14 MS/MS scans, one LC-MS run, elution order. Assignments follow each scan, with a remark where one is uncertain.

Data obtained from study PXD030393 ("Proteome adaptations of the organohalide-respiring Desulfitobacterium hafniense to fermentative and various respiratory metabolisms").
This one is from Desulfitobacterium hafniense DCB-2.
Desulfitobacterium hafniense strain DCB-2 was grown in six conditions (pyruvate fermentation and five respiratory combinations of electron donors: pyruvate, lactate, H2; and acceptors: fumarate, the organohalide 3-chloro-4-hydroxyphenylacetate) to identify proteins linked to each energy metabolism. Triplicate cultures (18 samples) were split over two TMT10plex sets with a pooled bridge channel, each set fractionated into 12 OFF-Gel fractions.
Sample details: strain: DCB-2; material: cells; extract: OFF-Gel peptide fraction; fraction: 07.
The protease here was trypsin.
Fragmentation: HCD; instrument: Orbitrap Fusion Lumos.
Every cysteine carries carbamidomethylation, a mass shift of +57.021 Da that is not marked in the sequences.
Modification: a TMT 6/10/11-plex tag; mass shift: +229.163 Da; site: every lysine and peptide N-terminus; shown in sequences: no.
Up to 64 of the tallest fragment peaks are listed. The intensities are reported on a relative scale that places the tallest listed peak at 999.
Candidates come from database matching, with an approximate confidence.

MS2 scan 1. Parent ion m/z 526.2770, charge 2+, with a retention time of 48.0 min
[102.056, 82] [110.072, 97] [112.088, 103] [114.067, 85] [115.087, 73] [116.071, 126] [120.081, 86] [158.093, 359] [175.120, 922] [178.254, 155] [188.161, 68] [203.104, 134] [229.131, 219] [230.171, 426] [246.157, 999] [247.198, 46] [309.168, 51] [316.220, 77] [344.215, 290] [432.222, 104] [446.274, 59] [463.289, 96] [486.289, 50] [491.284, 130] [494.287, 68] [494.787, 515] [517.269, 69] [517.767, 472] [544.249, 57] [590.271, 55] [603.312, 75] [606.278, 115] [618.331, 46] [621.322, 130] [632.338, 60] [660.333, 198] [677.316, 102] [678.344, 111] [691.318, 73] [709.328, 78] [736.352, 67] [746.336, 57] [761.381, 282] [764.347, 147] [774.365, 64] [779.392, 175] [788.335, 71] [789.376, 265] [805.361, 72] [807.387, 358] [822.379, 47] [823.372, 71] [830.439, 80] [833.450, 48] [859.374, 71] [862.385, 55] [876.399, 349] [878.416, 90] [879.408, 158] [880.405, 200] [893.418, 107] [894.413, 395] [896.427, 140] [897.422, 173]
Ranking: {"SCEASLR": "95%"}
PTMs: only the fixed ones; Precursor mass error: +6.0 ppm; Precursor neutral mass: 1050.539 Da; Residues whose order the peaks leave open: S1-E3
Fragment annotation:
175.120  y1
446.274  y4
606.278  b3
677.316  b4
764.347  b5
158.093  y1-NH3
746.336  b5-H2O
736.352  a5
517.269  prec-H2O(2+)
517.767  prec-NH3(2+)
102.056  imm E
112.088  imm R-NH3
230.171  whole tag

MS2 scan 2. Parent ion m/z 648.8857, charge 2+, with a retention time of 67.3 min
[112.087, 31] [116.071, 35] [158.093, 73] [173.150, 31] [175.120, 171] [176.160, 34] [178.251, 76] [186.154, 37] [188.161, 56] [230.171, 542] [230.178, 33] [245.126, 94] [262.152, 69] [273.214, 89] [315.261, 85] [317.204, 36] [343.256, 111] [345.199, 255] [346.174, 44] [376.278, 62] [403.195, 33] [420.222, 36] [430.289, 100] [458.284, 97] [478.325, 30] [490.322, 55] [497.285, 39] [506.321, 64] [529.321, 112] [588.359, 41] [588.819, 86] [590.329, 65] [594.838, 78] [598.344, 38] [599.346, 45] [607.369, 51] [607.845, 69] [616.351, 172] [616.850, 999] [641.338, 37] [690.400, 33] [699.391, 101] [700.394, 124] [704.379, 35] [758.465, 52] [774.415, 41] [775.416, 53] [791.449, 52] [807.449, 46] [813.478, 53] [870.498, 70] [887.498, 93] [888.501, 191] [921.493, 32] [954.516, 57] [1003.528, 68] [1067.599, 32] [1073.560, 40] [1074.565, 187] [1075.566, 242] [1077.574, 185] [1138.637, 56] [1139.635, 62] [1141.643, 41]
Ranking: {"LYTAENK": "90%"}
PTMs: only the fixed ones; Precursor mass error: +6.0 ppm; Precursor neutral mass: 1295.757 Da; Residues whose order the peaks leave open: A4-E5
Fragment annotation:
376.278  y1
490.322  y2
690.400  y4
791.449  y5
954.516  y6
343.256  b1
506.321  b2
607.369  b3
807.449  b5
921.493  b6
315.261  a1
478.325  a2
230.171  whole tag

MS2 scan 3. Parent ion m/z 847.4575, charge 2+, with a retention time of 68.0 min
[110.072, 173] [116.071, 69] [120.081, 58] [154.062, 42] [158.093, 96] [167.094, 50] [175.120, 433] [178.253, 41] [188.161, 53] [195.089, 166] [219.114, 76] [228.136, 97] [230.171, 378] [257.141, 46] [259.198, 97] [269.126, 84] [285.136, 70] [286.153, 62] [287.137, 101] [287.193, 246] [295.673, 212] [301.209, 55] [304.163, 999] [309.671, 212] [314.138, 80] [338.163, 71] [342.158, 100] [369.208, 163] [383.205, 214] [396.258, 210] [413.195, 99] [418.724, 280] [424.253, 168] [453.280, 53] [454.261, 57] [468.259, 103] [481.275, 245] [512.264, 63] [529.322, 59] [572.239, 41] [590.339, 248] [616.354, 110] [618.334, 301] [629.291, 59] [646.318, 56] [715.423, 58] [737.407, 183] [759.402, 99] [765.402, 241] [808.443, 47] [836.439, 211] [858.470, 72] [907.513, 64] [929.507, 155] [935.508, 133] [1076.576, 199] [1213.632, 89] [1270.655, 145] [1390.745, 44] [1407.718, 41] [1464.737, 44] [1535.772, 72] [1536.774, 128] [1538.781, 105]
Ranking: {"GHGHFAVLNLDER": "99%"}
PTMs: only the fixed ones; Precursor mass error: +6.2 ppm; Precursor neutral mass: 1692.900 Da; Residues whose order the peaks leave open: N9-D11
Fragment annotation:
175.120  y1
304.163  y2
646.318  y5
759.402  y6
858.470  y7
929.507  y8
1076.576  y9
1213.632  y10
1270.655  y11
1407.718  y12
287.193  b1
424.253  b2
481.275  b3
618.334  b4
765.402  b5
836.439  b6
418.724  b6(2+)
935.508  b7
468.259  b7(2+)
1390.745  b11
158.093  y1-NH3
286.153  y2-H2O
287.137  y2-NH3
629.291  y5-NH3
259.198  a1
396.258  a2
453.280  a3
590.339  a4
737.407  a5
808.443  a6
907.513  a7
167.094  int HG-CO
195.089  int HG
219.114  int FA
228.136  int LN
257.141  int HF-CO
285.136  int HF
342.158  int GHF
413.195  int GHFA
110.072  imm H
120.081  imm F
230.171  whole tag

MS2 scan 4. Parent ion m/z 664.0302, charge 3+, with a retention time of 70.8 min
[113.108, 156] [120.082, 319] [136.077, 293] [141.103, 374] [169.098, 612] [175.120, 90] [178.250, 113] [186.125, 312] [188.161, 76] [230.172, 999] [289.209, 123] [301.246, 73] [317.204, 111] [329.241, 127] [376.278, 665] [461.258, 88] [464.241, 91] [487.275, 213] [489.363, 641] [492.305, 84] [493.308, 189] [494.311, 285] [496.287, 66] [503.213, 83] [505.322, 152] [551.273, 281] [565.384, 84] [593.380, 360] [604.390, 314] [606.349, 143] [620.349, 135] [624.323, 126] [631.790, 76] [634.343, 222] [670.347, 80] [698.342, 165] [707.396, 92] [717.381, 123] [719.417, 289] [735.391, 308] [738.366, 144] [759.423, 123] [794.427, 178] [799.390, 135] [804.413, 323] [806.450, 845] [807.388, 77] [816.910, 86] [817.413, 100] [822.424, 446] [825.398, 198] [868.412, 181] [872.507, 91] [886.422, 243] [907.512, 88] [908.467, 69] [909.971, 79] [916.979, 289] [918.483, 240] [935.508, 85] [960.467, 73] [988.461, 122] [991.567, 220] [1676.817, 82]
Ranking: {"GSSYNSYLIRDEK": "98%"}
PTMs: only the fixed ones; Precursor mass error: +5.8 ppm; Precursor neutral mass: 1989.069 Da; Residues whose order the peaks leave open: G1-S3, L8-R10
Fragment annotation:
376.278  y1
505.322  y2
620.349  y3
461.258  b3
624.323  b4
738.366  b5
825.398  b6
988.461  b7
759.423  y4-NH3
872.507  y5-NH3
807.388  b6-H2O
799.390  b12-NH3(2+)
960.467  a7
136.077  imm Y
230.172  whole tag

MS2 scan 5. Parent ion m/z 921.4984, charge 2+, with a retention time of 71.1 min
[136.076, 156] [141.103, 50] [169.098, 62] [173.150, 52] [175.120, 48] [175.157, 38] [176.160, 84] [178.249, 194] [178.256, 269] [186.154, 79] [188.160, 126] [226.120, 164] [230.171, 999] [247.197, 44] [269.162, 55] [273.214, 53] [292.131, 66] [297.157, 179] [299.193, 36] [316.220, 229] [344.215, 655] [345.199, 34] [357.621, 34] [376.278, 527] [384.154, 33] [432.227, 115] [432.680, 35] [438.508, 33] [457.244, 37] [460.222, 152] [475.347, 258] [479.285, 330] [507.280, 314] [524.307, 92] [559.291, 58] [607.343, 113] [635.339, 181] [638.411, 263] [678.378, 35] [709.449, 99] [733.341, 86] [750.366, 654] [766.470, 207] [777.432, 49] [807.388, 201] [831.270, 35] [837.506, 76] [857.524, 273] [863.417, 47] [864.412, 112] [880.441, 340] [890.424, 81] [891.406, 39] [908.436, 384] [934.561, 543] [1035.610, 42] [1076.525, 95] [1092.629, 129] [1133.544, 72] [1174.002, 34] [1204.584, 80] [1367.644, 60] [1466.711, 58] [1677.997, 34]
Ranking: {"NYQDGTPAGAYVK": "99%"}
PTMs: only the fixed ones; Precursor mass error: +5.3 ppm; Precursor neutral mass: 1840.982 Da; Residues whose order the peaks leave open: none
Fragment annotation:
376.278  y1
475.347  y2
638.411  y3
709.449  y4
766.470  y5
837.506  y6
934.561  y7
1035.610  y8
1092.629  y9
344.215  b1
507.280  b2
635.339  b3
750.366  b4
807.388  b5
908.436  b6
1076.525  b8
1133.544  b9
1204.584  b10
1367.644  b11
1466.711  b12
733.341  b4-NH3
890.424  b6-H2O
891.406  b6-NH3
316.220  a1
479.285  a2
607.343  a3
880.441  a6
141.103  int PA-CO
169.098  int PA
226.120  int PAG
292.131  int YQ
297.157  int PAGA
460.222  int PAGAY
559.291  int PAGAYV
136.076  imm Y
230.171  whole tag

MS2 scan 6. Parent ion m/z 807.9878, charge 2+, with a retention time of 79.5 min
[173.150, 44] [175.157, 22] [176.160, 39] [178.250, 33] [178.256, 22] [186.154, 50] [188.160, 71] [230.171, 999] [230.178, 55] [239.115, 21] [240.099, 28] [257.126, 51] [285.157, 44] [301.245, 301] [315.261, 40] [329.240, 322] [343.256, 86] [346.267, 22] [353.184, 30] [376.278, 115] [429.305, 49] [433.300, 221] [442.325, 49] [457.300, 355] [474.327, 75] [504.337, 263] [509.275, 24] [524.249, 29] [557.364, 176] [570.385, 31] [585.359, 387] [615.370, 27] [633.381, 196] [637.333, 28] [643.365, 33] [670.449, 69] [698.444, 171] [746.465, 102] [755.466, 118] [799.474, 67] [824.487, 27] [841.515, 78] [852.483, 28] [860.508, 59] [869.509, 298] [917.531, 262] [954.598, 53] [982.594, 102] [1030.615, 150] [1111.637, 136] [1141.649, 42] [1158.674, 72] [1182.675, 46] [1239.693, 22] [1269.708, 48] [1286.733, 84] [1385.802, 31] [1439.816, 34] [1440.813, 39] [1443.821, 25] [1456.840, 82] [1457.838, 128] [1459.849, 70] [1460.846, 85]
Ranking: {"VQQLGNIEAGK": "99%"}
PTMs: only the fixed ones; Precursor mass error: +6.4 ppm; Precursor neutral mass: 1613.961 Da; Residues whose order the peaks leave open: none
Fragment annotation:
376.278  y1
433.300  y2
504.337  y3
633.381  y4
746.465  y5
860.508  y6
917.531  y7
1030.615  y8
1158.674  y9
1286.733  y10
329.240  b1
457.300  b2
585.359  b3
698.444  b4
755.466  b5
869.509  b6
982.594  b7
1111.637  b8
1182.675  b9
1239.693  b10
615.370  y4-H2O
1141.649  y9-NH3
1269.708  y10-NH3
852.483  b6-NH3
301.245  a1
429.305  a2
557.364  a3
670.449  a4
841.515  a6
954.598  a7
799.474  prec-NH3(2+)
257.126  int QQ
285.157  int LGN
230.171  whole tag

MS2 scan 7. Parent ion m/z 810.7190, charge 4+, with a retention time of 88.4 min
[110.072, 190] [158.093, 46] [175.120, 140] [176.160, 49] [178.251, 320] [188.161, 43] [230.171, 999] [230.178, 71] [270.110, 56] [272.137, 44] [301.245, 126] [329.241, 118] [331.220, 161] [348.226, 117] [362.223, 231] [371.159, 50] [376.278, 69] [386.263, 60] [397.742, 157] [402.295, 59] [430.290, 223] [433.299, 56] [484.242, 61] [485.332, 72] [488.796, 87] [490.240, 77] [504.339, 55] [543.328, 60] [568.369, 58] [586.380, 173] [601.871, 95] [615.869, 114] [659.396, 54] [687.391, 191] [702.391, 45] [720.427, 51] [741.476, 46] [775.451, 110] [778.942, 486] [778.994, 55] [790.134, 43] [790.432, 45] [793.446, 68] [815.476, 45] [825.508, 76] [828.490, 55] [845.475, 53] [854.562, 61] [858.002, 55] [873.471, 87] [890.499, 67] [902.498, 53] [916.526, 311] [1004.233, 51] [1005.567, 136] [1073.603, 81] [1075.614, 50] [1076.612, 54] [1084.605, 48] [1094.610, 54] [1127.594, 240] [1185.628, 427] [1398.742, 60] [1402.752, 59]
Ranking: {"VTQEWKPAGELKPGDTIVLSNNR": "99%"}
PTMs: only the fixed ones; Precursor mass error: +5.8 ppm; Precursor neutral mass: 3238.847 Da; Residues whose order the peaks leave open: Q3-E4, P7-E10, L11-K12, P13-D15, V18-L19, S20-N22
Fragment annotation:
175.120  y1
490.240  y4
702.391  y6
815.476  y7
916.526  y8
1185.628  y11
828.490  y13(2+)
1005.567  y17(2+)
329.241  b1
430.290  b2
687.391  b4
873.471  b5
615.869  b6(2+)
775.451  b15(3+)
158.093  y1-NH3
272.137  y2-NH3
301.245  a1
402.295  a2
659.396  a4
845.475  a5
270.110  int PGD
371.159  int PGDT
484.242  int PGDTI
825.508  int PAGELK
230.171  whole tag

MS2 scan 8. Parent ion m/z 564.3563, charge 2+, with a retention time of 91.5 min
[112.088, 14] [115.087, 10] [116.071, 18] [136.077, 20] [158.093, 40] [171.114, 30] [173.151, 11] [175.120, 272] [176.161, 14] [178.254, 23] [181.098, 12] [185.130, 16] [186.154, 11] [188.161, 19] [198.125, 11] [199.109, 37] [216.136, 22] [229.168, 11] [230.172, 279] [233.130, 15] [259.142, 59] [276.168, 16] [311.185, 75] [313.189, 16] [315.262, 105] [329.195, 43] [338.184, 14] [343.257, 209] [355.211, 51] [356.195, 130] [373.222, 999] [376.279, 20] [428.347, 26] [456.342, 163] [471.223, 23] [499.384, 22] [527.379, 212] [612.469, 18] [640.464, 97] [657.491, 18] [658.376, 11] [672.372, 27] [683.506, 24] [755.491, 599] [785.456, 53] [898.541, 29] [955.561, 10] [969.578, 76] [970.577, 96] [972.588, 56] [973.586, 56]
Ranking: {"LLALDPTR": "99%"}
PTMs: only the fixed ones; Precursor mass error: +6.0 ppm; Precursor neutral mass: 1126.698 Da; Residues whose order the peaks leave open: none
Fragment annotation:
175.120  y1
276.168  y2
373.222  y3
672.372  y6
785.456  y7
343.257  b1
456.342  b2
527.379  b3
640.464  b4
755.491  b5
158.093  y1-NH3
259.142  y2-NH3
355.211  y3-H2O
356.195  y3-NH3
471.223  y4-NH3
315.262  a1
428.347  a2
499.384  a3
612.469  a4
171.114  int PT-CO
181.098  int PT-H2O
185.130  int LA
199.109  int PT
112.088  imm R-NH3
230.172  whole tag

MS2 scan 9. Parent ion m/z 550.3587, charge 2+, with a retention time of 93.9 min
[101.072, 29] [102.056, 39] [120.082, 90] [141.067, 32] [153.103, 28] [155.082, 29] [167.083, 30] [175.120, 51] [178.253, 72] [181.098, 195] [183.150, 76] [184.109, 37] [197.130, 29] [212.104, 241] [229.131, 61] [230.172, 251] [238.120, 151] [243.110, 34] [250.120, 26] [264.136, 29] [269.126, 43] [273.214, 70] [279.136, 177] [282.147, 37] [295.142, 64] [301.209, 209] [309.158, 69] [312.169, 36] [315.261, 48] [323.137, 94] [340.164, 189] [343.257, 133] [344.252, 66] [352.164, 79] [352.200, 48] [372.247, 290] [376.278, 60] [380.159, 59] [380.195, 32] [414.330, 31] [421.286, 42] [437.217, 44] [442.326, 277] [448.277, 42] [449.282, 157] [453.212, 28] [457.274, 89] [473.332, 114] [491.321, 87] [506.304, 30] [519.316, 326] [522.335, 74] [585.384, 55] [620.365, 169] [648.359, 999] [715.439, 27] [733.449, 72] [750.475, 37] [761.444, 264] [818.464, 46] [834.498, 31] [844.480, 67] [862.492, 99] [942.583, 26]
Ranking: {"ELLINLR": "80%"}
Precursor neutral mass: 1098.703 Da
Fragment annotation:
175.120  y1
585.384  b3
102.056  imm E
230.172  whole tag

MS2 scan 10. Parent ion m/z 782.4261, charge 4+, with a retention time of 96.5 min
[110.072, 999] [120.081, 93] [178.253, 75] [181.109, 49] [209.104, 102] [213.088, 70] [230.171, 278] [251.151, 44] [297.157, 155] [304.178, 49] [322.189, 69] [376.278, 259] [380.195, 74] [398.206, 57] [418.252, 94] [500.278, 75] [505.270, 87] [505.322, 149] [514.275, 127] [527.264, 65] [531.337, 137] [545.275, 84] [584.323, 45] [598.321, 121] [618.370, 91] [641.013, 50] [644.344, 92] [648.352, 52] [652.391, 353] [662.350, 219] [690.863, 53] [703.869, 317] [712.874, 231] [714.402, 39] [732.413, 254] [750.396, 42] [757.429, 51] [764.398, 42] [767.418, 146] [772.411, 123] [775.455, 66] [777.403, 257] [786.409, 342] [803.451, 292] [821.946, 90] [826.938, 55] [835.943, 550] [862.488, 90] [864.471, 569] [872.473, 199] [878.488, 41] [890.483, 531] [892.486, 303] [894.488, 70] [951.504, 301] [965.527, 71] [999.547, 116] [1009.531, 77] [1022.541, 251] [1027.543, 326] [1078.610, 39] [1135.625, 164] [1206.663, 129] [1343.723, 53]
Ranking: {"STISNASHPAQTFVLHALASPDFEK": "99%"}
PTMs: only the fixed ones; Precursor mass error: +6.4 ppm; Precursor neutral mass: 3125.675 Da; Residues whose order the peaks leave open: S1-T2, P9-A10
Fragment annotation:
376.278  y1
505.322  y2
652.391  y3
767.418  y4
864.471  y5
951.504  y6
1022.541  y7
1135.625  y8
1206.663  y9
1343.723  y10
418.252  b2
531.337  b3
618.370  b4
732.413  b5
803.451  b6
890.483  b7
1027.543  b8
514.275  b8(2+)
598.321  b10(2+)
662.350  b11(2+)
712.874  b12(2+)
786.409  b13(2+)
835.943  b14(2+)
892.486  b15(2+)
641.013  b16(3+)
750.396  y4-NH3
714.402  b5-H2O
872.473  b7-H2O
1009.531  b8-H2O
505.270  b8-H2O(2+)
703.869  b12-H2O(2+)
777.403  b13-H2O(2+)
826.938  b14-H2O(2+)
775.455  a6
862.488  a7
999.547  a8
181.109  int HA-CO
209.104  int HA
213.088  int PD
251.151  int LH
297.157  int PAQ
322.189  int LHA
398.206  int PAQT
545.275  int PAQTF
644.344  int PAQTFV
110.072  imm H
120.081  imm F
230.171  whole tag

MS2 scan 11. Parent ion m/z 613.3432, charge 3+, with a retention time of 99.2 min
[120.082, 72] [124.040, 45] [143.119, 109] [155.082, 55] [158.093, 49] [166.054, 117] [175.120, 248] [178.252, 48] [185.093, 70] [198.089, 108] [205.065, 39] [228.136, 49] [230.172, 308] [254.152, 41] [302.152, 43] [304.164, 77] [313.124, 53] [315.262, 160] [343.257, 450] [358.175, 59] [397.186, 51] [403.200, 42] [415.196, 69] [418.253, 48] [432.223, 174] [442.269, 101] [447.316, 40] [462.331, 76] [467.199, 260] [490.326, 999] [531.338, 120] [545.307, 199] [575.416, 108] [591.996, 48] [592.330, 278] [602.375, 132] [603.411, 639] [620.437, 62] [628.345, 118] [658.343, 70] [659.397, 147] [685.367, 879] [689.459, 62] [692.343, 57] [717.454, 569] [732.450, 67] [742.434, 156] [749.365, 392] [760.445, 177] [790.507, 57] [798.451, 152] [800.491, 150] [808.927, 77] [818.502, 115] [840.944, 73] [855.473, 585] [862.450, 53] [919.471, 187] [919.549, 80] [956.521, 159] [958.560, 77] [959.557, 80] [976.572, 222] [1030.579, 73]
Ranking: {"IFINTTGIGM(+15.99)IQER": "99%"}
PTMs: oxidation on M10; Precursor mass error: +5.8 ppm; Precursor neutral mass: 1837.008 Da; Residues whose order the peaks leave open: none
Fragment annotation:
175.120  y1
304.164  y2
432.223  y3
545.307  y4
692.343  y5
749.365  y6
862.450  y7
919.471  y8
343.257  b1
490.326  b2
603.411  b3
717.454  b4
818.502  b5
919.549  b6
976.572  b7
158.093  y1-NH3
415.196  y3-NH3
628.345  y5-CH4SO
685.367  y6-CH4SO
798.451  y7-CH4SO
855.473  y8-CH4SO
956.521  y9-CH4SO
800.491  b5-H2O
958.560  b7-H2O
315.262  a1
462.331  a2
575.416  a3
689.459  a4
790.507  a5
205.065  int GM(+15.99)
228.136  int IN
120.082  imm F
230.172  whole tag
959.557  b7-H2O iso1

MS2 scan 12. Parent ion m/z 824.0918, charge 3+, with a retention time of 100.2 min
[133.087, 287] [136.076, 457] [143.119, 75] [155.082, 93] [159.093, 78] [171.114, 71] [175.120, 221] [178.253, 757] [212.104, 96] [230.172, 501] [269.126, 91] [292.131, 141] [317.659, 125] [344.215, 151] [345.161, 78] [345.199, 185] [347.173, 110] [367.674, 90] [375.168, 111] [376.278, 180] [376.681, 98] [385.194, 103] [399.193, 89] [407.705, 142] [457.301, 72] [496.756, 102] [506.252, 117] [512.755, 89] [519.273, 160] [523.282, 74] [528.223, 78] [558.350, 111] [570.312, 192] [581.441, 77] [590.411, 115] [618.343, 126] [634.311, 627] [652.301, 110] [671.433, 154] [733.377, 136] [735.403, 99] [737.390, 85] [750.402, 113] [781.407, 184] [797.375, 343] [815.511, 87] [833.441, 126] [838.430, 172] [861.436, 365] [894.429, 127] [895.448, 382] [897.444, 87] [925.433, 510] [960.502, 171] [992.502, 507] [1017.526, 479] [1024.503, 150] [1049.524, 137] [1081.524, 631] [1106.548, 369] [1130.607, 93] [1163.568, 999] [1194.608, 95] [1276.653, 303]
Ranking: {"M(+15.99)EQYQVGILGGGPGGYVCALR": "99%"}
PTMs: oxidation on M1; Precursor mass error: +7.6 ppm; Precursor neutral mass: 2469.254 Da; Residues whose order the peaks leave open: M1-E2, C18-L20
Fragment annotation:
175.120  y1
519.273  y4
618.343  y5
781.407  y6
838.430  y7
895.448  y8
992.502  y9
496.756  y9(2+)
1049.524  y10
1106.548  y11
1163.568  y12
1276.653  y13
506.252  b2
634.311  b3
797.375  b4
925.433  b5
1024.503  b6
1081.524  b7
1194.608  b8
570.312  b3-CH4SO
733.377  b4-CH4SO
861.436  b5-CH4SO
960.502  b6-CH4SO
1017.526  b7-CH4SO
1130.607  b8-CH4SO
897.444  a5
143.119  int GI-CO
155.082  int GP
171.114  int GI
212.104  int GGP
269.126  int GGGP
292.131  int QY
345.161  int CAL
375.168  int PGGY
136.076  imm Y
230.172  whole tag

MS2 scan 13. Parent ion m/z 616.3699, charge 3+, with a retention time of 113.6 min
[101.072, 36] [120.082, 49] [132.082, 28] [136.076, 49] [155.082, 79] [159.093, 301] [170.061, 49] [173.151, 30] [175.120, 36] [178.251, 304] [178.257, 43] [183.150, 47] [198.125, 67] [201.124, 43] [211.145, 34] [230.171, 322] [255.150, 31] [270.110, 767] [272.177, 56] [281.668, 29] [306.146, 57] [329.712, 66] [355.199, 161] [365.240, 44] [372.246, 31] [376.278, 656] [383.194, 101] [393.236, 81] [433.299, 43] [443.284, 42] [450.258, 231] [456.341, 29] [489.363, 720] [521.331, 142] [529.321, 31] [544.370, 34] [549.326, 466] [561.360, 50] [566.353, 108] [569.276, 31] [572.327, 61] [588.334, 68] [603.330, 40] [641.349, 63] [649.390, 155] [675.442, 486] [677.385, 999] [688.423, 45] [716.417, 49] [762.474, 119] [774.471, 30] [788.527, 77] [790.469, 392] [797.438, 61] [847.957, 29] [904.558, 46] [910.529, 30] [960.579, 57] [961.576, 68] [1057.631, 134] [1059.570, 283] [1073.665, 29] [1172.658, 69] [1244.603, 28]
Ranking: {"YGVQIPGDIWLK": "99%"}
PTMs: only the fixed ones; Precursor mass error: +6.5 ppm; Precursor neutral mass: 1846.088 Da; Residues whose order the peaks leave open: G7-D8
Fragment annotation:
376.278  y1
489.363  y2
675.442  y3
788.527  y4
960.579  y6
1057.631  y7
529.321  y7(2+)
393.236  b1
450.258  b2
549.326  b3
677.385  b4
790.469  b5
1059.570  b8
1172.658  b9
329.712  y3-NH3(2+)
365.240  a1
521.331  a3
649.390  a4
762.474  a5
155.082  int PG
183.150  int IP-CO
211.145  int IP
270.110  int PGD
383.194  int IPGD
569.276  int PGDIW
101.072  imm Q
136.076  imm Y
159.093  imm W
230.171  whole tag
961.576  y6 iso1

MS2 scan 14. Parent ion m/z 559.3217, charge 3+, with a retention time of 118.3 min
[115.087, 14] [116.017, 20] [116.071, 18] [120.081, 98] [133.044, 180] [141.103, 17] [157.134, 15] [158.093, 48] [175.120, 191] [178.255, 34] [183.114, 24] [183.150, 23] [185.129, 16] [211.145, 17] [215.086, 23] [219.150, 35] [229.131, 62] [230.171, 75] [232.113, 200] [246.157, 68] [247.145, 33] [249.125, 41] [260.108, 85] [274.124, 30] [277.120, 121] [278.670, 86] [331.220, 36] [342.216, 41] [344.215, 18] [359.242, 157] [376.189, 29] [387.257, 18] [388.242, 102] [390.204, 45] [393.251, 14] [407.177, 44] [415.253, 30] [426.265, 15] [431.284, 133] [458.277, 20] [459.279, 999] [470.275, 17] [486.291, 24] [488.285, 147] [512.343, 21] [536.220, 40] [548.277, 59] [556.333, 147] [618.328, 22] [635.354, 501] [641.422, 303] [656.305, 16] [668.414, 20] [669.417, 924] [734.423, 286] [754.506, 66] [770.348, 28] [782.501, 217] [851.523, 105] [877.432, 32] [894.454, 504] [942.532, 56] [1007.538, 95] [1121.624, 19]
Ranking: {"TGAPLICVFELAR": "99%"}
PTMs: only the fixed ones; Precursor mass error: +6.1 ppm; Precursor neutral mass: 1674.943 Da; Residues whose order the peaks leave open: none
Fragment annotation:
175.120  y1
246.157  y2
359.242  y3
488.285  y4
635.354  y5
734.423  y6
894.454  y7
1007.538  y8
331.220  b1
388.242  b2
459.279  b3
556.333  b4
669.417  b5
782.501  b6
942.532  b7
158.093  y1-NH3
229.131  y2-NH3
342.216  y3-NH3
470.275  y4-H2O
618.328  y5-NH3
877.432  y7-NH3
431.284  a3
641.422  a5
754.506  a6
157.134  int LA-CO
183.150  int PL-CO
185.129  int LA
211.145  int PL
219.150  int VF-CO
232.113  int CV-CO
247.145  int VF
249.125  int FE-CO
260.108  int CV
274.124  int IC
277.120  int FE
376.189  int VFE
390.204  int FEL
407.177  int CVF
536.220  int CVFE
120.081  imm F
133.044  imm C(cam)
230.171  whole tag